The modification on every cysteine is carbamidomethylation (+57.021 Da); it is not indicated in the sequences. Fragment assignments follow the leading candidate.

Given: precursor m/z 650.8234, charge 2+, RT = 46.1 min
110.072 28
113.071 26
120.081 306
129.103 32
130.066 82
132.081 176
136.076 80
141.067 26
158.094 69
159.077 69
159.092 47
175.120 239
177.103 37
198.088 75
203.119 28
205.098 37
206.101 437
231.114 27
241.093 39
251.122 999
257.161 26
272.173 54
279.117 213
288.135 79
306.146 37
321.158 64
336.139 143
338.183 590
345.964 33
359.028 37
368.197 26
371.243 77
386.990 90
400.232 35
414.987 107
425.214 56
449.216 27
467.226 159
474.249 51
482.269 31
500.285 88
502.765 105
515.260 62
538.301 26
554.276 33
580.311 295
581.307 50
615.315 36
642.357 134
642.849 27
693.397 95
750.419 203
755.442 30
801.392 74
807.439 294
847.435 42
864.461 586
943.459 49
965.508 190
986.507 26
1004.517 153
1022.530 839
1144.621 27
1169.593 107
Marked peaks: 175.12 y1 +R | 338.18 y2 +Y | 467.23 y3 +E | 580.31 y4 +L | 693.40 y5 +L | 750.42 y6 +G | 807.44 y7 +G | 864.46 y8 +G | 965.51 y9 +T | 1022.53 y10 +G | 1169.59 y11 +F | 279.12 b2 +MF | 336.14 b3 +G | 158.09 y1-NH3 | 321.16 y2-NH3 | 449.22 y3-H2O | 847.44 y8-NH3 | 474.25 y9-H2O^2 | 1004.52 y10-H2O | 502.77 y10-H2O^2 | 251.12 a2 | 141.07 int. GT-H2O | 159.08 int. GT | 177.10 int. FG-CO | 205.10 int. FG | 288.14 int. FGT-H2O | 306.15 int. FGT | 120.08 immonium F | 136.08 immonium Y
Likeliest peptide: MFGTGGGLLEYR, probability 0.99
Calculated mass: 1299.6282 Da
Precursor mass error: +3.1 ppm
Intensity explained: 73%
Cleavages seen: 11 of 11
Neutral mass: 1299.632 Da

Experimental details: The sample was prepared from Homo sapiens. MS/MS fragmentation: HCD.